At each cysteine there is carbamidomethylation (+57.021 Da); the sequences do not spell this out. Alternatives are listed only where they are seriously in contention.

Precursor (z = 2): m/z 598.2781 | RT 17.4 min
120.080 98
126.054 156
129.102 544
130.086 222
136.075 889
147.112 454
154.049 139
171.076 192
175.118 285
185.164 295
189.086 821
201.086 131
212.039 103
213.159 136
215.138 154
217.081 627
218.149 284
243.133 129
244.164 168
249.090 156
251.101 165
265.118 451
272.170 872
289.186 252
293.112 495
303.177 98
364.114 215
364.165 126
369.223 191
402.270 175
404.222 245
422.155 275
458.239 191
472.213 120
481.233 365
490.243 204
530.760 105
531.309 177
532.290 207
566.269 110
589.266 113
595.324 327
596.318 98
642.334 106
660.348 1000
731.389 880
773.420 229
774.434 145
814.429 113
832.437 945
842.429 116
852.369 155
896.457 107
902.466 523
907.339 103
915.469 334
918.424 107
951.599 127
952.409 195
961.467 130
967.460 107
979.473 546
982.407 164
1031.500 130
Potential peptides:
1. SEM[+15.9949]TAEELAAK: confident, 99%
Theoretical neutral mass: 1194.5438 Da
Precursor error: -1.8 ppm
Share of listed intensity explained: 52%
Bond coverage: 9 of 10
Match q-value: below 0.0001
Measured neutral mass: 1194.542 Da
Order not fixed by the main ion series: S1-E2
Annotated peaks:
| m/z | ion |
|---|---|
| 129.102 | y1-H2O |
| 130.086 | y1-NH3 |
| 147.112 | y1 |
| 189.086 | a2 |
| 201.086 | int AE |
| 215.138 | int EL-CO |
| 217.081 | b2 |
| 218.149 | y2 |
| 243.133 | int EL |
| 249.090 | int M[+15.9949]T |
| 289.186 | y3 |
| 364.114 | b3 |
| 402.270 | y4 |
| 458.239 | y9-CH4SO++ |
| 481.233 | y9-H2O++ |
| 490.243 | y9++ |
| 531.309 | y5 |
| 589.266 | precursor-H2O++ |
| 642.334 | y6-H2O |
| 660.348 | y6 |
| 731.389 | y7 |
| 814.429 | y8-H2O |
| 832.437 | y8 |
| 915.469 | y9-CH4SO |
| 961.467 | y9-H2O |
| 979.473 | y9 |

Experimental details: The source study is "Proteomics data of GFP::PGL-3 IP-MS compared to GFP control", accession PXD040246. This sample is of Caenorhabditis elegans origin. The digest was prepared with trypsin. Instrument: Orbitrap Exploris 480 (fragmentation by HCD).